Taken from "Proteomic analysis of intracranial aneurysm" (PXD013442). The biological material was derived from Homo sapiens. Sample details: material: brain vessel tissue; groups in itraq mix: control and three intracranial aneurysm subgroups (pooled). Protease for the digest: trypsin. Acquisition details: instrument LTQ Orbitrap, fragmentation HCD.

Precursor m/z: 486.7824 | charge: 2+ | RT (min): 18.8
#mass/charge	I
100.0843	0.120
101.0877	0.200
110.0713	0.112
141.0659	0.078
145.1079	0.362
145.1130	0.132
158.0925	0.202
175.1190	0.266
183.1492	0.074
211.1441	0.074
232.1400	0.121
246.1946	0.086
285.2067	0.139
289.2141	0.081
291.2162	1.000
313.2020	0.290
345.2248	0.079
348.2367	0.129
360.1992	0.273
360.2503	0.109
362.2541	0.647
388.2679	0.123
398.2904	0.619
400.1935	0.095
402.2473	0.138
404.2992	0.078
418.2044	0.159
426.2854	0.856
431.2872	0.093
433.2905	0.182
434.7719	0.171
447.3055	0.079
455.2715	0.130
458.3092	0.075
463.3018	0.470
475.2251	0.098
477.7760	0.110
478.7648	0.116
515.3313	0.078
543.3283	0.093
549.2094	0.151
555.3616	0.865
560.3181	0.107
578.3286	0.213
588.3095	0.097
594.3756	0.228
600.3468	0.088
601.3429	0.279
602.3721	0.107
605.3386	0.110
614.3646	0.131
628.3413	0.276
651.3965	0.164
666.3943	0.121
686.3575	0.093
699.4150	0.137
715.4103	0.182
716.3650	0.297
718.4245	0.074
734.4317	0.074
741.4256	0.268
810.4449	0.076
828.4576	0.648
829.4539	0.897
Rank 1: [iTRAQ4plex]-SE[Carbamidomethyl]PLIGR
Confidence: 70%
Observed mass: 971.550 Da
Marked peaks:
  145.1079 intact tag
  158.0925 y1-NH3
  175.1190 y1
  232.1400 b1
  345.2248 y3
  400.1935 b2-H2O
  418.2044 b2
  458.3092 y4
  477.7760 parent-H2O++
  555.3616 y5
  600.3468 a4
  628.3413 b4
  741.4256 b5